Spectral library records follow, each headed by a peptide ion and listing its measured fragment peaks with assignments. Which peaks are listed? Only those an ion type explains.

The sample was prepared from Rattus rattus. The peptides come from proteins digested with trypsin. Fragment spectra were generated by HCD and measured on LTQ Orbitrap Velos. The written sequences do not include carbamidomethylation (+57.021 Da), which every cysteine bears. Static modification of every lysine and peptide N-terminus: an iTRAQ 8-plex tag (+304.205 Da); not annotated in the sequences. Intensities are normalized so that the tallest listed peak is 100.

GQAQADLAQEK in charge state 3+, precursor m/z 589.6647
101.0709|18.42 = immonium Q
157.1338|3.20 = LA-CO internal
185.1294|2.09 = LA internal
187.0715|3.03 = AD internal
200.1029|22.56 = QA internal
201.1235|9.19 = DL-CO internal
229.1181|4.33 = DL internal
240.0984|4.30 = QE-H2O internal
258.1087|4.11 = QE internal
300.1553|3.37 = ADL internal
305.2090|10.10 = intact tag
315.1295|6.06 = QAD internal
345.7060|10.61 = y3-H2O++
362.2307|34.38 = b1
386.1691|3.27 = AQAD internal
451.3149|40.55 = y1
462.2944|15.71 = a2
490.2888|100.00 = b2
533.3320|10.49 = a3
544.2984|4.70 = b3-NH3
561.3264|44.60 = b3
562.3395|12.87 = y2-H2O
580.3572|19.49 = y2
661.3899|6.19 = a4
672.3557|2.31 = b4-NH3
689.3848|33.35 = b4
691.3901|15.08 = y3-NH3
708.4170|5.03 = y3
732.4276|2.12 = a5
760.4217|9.11 = b5
779.4532|6.41 = y4
858.4240|7.92 = b6-NH3
875.4483|81.84 = b6
988.5342|5.47 = b7
Confidence in the match: 99%

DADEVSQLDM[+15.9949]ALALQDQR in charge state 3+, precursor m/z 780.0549
101.0711|6.28 = immonium Q
102.0551|3.86 = immonium E
157.1336|4.24 = AL-CO internal
158.0925|2.73 = y1-NH3
175.1191|16.30 = y1
185.1288|4.21 = AL internal
191.0851|5.75 = M[+15.9949]A-CO internal
198.0872|3.05 = SQ-H2O internal
216.0981|20.28 = SQ internal
219.0800|5.52 = M[+15.9949]A internal
229.1181|3.30 = EV internal
242.1501|4.05 = QL internal
244.0927|4.56 = QD internal
245.0770|3.30 = DE internal
263.0698|20.68 = DM[+15.9949] internal
285.1676|3.78 = y2-H2O
286.1513|11.64 = y2-NH3
303.1776|95.90 = y2
305.2090|3.89 = intact tag
329.1812|2.49 = SQL internal
332.1641|3.27 = M[+15.9949]AL internal
334.1073|10.61 = DM[+15.9949]A internal
357.1769|7.53 = QLD internal
376.1537|13.76 = LDM[+15.9949] internal
401.1783|3.83 = y3-NH3
418.2062|16.64 = y3
420.2363|27.42 = b1
444.2090|10.86 = EVSQ internal
447.1909|3.92 = LDM[+15.9949]A internal
491.2738|11.90 = b2
528.2499|2.51 = y4-H2O
529.2369|4.91 = y4-NH3
546.2632|25.90 = y4
606.3010|44.19 = b3
642.3214|2.97 = y5-NH3
659.3477|39.89 = y5
707.3474|9.93 = a4
713.3520|3.68 = y6-NH3
717.3393|2.66 = b4-H2O
730.3843|74.85 = y6
735.3437|100.00 = b4
806.4171|8.64 = a5
816.4023|3.88 = b5-H2O
834.4119|67.68 = b5
843.4686|37.43 = y7
903.4325|17.85 = b6-H2O
914.5068|21.55 = y8
921.4457|16.47 = b6
997.5440|11.06 = y9-CH4SO
1021.5088|2.90 = a7
1031.4929|11.51 = b7-H2O
1049.5028|21.63 = b7
1061.5415|3.33 = y9
1112.5719|12.17 = y10-CH4SO
1162.5870|5.20 = b8
1176.5717|3.49 = y10
1225.6588|2.74 = y11-CH4SO
Confidence in the match: 99%

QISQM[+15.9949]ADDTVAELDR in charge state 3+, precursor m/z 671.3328
101.0711|7.06 = immonium Q
158.0926|3.58 = y1-NH3
173.1284|4.40 = IS-CO internal
175.1191|39.67 = y1
183.1132|3.32 = IS-H2O internal
191.0850|4.81 = M[+15.9949]A-CO internal
201.0871|5.51 = AE internal
201.1240|3.42 = IS internal
216.0980|8.45 = SQ internal
217.0825|6.13 = DT internal
219.0801|5.48 = M[+15.9949]A internal
273.1196|5.69 = y2-NH3
290.1463|5.26 = y2
305.2097|7.70 = intact tag
314.0982|5.20 = DDT-H2O internal
332.1090|4.45 = DDT internal
334.1071|4.70 = M[+15.9949]AD internal
363.1331|3.26 = SQM[+15.9949] internal
386.2045|3.96 = y3-NH3
403.2303|20.17 = y3
405.2723|7.20 = a1
433.2681|100.00 = b1
449.1328|2.88 = M[+15.9949]ADD internal
518.3577|9.63 = a2
532.2729|16.48 = y4
546.3523|47.07 = b2
603.3099|61.91 = y5
615.3734|16.78 = b3-H2O
633.3846|16.92 = b3
702.3785|26.51 = y6
733.4515|11.49 = a4
743.4330|9.42 = b4-H2O
761.4431|28.47 = b4
803.4256|25.42 = y7
844.4825|3.59 = b5-CH4SO
900.4421|7.39 = y8-H2O
908.4807|6.77 = b5
918.4539|22.33 = y8
979.5156|3.99 = b6
1015.4712|5.59 = y9-H2O
1033.4813|18.33 = y9
1086.5062|3.96 = y10-H2O
1104.5157|13.53 = y10
1187.5582|3.51 = y11-CH4SO
Confidence in the match: 99%

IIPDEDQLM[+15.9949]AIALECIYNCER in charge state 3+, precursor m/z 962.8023
133.0436|3.40 = immonium C(cam)
175.1193|9.40 = y1
332.1644|5.26 = LM[+15.9949]A internal
390.2962|4.66 = a1
418.2940|46.95 = b1
457.1566|7.32 = PDED internal
464.1980|4.69 = y3
531.3771|100.00 = b2
578.2347|12.30 = y4
585.2139|14.80 = PDEDQ internal
698.3045|5.09 = PDEDQL internal
741.2966|17.23 = y5
743.4579|7.45 = b4
854.3781|6.72 = y6
872.5250|3.81 = b5
987.5341|8.37 = b6
1014.4177|19.90 = y7
1115.5867|20.26 = b7
1143.4607|8.91 = y8
1144.4506|10.04 = y8 13C
1256.5491|5.51 = y9
Confidence in the match: 99%

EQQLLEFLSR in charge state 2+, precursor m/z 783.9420
101.0709|45.55 = immonium Q
102.0550|15.73 = immonium E
112.0868|21.93 = immonium R-NH3
158.0924|54.91 = y1-NH3
175.1189|100.00 = y1
245.1241|40.33 = y2-NH3
262.1508|19.33 = y2
305.2093|6.52 = intact tag
338.2061|10.44 = LLE-H2O internal
355.2320|9.85 = QLL internal
356.2169|11.73 = LLE internal
358.2077|9.01 = y3-NH3
370.2083|12.37 = QQL internal
375.2376|10.18 = y3
390.2018|14.88 = LEF internal
406.2574|9.82 = a1
434.2525|68.03 = b1
522.3035|29.88 = y4
534.3216|9.43 = a2
562.3106|39.90 = b2
633.3254|5.70 = y5-H2O
651.3507|7.99 = y5
662.3766|12.32 = a3
690.3699|45.24 = b3
775.4616|6.66 = a4
803.4510|10.72 = b4
Confidence in the match: 99%

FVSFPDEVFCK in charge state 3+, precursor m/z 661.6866
102.0548|11.13 = immonium E
133.0431|14.62 = immonium C(cam)
305.2099|17.80 = intact tag
306.1775|7.72 = y2++
324.1180|4.14 = PDE-H2O internal
342.1292|39.54 = PDE internal
360.1592|3.06 = FPD internal
379.7045|2.19 = y3++
424.2823|23.19 = a1
451.3153|47.99 = y1
452.2770|100.00 = b1
523.3508|9.49 = a2
551.3458|45.11 = b2
611.3449|28.13 = y2
620.3679|52.50 = b3-H2O
638.3781|35.04 = b3
757.4547|12.80 = a4
758.4097|18.64 = y3
767.4357|18.79 = b4-H2O
785.4448|18.35 = b4
857.4717|2.61 = y4
997.5290|12.54 = b6
1126.5524|6.06 = b7
Confidence in the match: 99%